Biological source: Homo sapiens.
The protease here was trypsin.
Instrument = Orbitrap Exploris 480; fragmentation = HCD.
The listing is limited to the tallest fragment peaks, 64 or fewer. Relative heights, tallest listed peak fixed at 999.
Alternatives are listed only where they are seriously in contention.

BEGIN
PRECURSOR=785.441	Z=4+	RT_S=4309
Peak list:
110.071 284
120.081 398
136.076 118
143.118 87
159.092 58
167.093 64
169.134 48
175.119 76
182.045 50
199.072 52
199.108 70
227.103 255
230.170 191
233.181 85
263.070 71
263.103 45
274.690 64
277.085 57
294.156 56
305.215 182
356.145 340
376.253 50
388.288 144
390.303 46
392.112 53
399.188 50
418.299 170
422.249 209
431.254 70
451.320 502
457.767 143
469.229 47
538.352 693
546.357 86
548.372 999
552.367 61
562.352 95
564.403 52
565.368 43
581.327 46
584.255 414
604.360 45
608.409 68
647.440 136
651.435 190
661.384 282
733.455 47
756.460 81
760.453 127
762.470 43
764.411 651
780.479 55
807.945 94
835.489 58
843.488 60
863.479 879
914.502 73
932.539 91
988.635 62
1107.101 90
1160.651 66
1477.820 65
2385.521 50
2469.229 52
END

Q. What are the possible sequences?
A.
1) (+304.21)-LGADVTAVEFLGHVGGVGIDM(+15.99)EISK(+304.21) [fairly high]

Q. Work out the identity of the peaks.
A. 110.071 immonium H | 120.081 immonium F | 294.156 GHV internal | 305.215 intact tag | 390.303 a1 | 392.112 DM(+15.99)E internal | 418.299 b1 | 451.320 y1 | 538.352 y2 | 546.357 b3 | 651.435 y3 | 661.384 b4 | 760.453 b5 | 762.470 y4-18 | 780.479 y4 | 807.945 b13^2 | 843.488 b6-18 | 914.502 b16^2 | 932.539 b7 | 1160.651 b9 | 1477.820 b12

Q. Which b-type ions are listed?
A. b1, b3, b4, b5, b7, b9, b12, b13 and b16.